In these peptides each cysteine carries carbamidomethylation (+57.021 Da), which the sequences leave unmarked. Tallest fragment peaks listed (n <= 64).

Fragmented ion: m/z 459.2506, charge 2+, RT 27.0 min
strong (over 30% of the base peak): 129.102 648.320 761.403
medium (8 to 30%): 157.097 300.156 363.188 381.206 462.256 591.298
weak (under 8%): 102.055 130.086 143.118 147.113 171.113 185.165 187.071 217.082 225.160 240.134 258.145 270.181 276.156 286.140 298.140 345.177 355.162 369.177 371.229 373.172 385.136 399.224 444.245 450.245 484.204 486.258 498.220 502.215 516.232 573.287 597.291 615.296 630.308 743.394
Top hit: GVLGEVSEK - 99%
Modifications: none
Monoisotopic mass: 916.4866 Da
Error: +0.1 ppm
Intensity explained: 94%
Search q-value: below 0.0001
From protein: Carbon monoxide dehydrogenase subunit G (CoxG) (FEAC_06330, A0A0D8FX17)
Protein positions: 124-132
Precursor neutral mass: 916.487 Da
Residues the ladder does not order: G1-V2
Peak annotations:
| m/z | ion |
|---|---|
| 648.320 | y6 |
| 129.102 | a2 |
| 761.403 | y7 |
| 157.097 | b2 |
| 363.188 | y3 |
| 462.256 | y4 |
| 591.298 | y5 |
| 381.206 | y7^2 |
| 300.156 | LGE internal |
| 147.113 | y1 |
| 171.113 | LG internal |
| 276.156 | y2 |
| 258.145 | y2-H2O |
| 286.140 | GEV internal |
| 270.181 | b3 |
| 187.071 | GE internal |
| 743.394 | y7-H2O |
| 630.308 | y6-H2O |
| 573.287 | y5-H2O |
| 450.245 | p-H2O^2 |
| 345.177 | y3-H2O |
| 399.224 | VLGE internal |
| 130.086 | y1-NH3 |
| 373.172 | GEVS internal |
| 444.245 | y4-H2O |
| 217.082 | SE internal |
| 143.118 | LG-CO internal |
| 102.055 | immonium E |

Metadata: The sample material stems from Ferrimicrobium acidiphilum DSM 19497. Recorded for this sample: strain: DSM 19497; material: cells. Protein digestion was performed with trypsin. Note that the data were acquired on Orbitrap Fusion with HCD fragmentation.